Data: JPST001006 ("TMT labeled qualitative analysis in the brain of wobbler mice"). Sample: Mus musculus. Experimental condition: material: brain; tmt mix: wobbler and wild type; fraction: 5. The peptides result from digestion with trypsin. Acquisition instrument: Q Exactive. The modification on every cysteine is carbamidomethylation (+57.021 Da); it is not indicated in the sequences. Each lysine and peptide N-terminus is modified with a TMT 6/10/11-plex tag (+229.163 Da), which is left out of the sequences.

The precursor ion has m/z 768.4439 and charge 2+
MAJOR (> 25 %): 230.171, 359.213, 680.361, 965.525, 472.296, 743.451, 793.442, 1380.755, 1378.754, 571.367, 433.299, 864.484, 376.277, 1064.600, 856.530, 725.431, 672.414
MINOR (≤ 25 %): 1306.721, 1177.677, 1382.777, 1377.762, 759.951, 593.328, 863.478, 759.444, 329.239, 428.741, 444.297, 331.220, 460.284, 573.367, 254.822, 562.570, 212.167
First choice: EIVTALSCGK
Match confidence: near certain, 99%
Lower-ranked matches: none
Modifications: only the fixed ones
Calculated mass: 1534.8795 Da
Precursor mass error: -4.0 ppm
Order taken from the database: none
Annotation: 376.277 y1, 433.299 y2, 593.328 y3, 680.361 y4, 793.442 y5, 864.484 y6, 965.525 y7, 1064.600 y8, 1177.677 y9, 359.213 b1, 472.296 b2, 571.367 b3, 672.414 b4, 743.451 b5, 856.530 b6, 331.220 a1, 444.297 a2, 759.444 precursor-H2O++, 230.171 intact tag, 759.951 precursor-H2O++ iso1